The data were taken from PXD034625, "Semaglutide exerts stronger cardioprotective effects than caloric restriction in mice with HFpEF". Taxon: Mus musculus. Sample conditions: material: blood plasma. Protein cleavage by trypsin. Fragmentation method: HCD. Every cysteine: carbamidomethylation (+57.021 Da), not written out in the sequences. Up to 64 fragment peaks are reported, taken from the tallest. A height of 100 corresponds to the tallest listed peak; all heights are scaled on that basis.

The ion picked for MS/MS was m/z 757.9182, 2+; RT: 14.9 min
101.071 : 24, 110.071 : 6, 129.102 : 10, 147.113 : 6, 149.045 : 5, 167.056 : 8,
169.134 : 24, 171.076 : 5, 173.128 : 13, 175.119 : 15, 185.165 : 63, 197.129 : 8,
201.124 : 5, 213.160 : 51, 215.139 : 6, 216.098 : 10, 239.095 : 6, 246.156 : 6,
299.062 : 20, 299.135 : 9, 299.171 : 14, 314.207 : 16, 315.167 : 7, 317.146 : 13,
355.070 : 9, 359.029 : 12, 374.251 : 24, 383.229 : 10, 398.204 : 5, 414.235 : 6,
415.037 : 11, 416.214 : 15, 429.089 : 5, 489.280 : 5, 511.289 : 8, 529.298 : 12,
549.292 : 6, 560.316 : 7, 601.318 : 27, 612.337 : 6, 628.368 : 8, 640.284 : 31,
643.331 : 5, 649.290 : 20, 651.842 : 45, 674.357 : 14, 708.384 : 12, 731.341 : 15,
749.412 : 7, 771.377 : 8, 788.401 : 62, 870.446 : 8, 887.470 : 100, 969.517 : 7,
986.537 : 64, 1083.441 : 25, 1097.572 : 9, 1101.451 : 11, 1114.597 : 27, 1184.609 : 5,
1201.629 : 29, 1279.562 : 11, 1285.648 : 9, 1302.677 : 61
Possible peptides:
1. VITSQVVNNADKAR (99%)
Share of listed intensity explained: 74%
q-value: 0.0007
Protein match: Inter-alpha-trypsin inhibitor heavy chain H1 (Itih1, Q61702)
Position in protein: 67-80
Species: Mus musculus
Identified fragments: 887.47 is y8, 986.54 is y9, 185.17 is a2, 788.40 is y7, 1302.68 is y12, 213.16 is b2, 651.84 is y12++, 1201.63 is y11, 1114.60 is y10, 601.32 is y11++, 374.25 is y3, 101.07 is imm Q, 314.21 is b3, 175.12 is y1, 416.21 is int TSQV, 674.36 is y6, 317.15 is int TSQ, 529.30 is b5, 708.38 is y13++, 216.10 is int SQ, 383.23 is b4-H2O, 1285.65 is y12-NH3, 1097.57 is y10-NH3, 299.14 is int TSQ-H2O, 197.13 is int IT-H2O, 511.29 is b5-H2O, 870.45 is y8-NH3, 628.37 is b6, 771.38 is y7-NH3, 969.52 is y9-NH3, 560.32 is y5, 315.17 is int SQV, 246.16 is y2, 414.24 is int SQVV, 549.29 is y10-NH3++, 215.14 is int IT, 1184.61 is y11-NH3, 489.28 is y4, 643.33 is y12-NH3++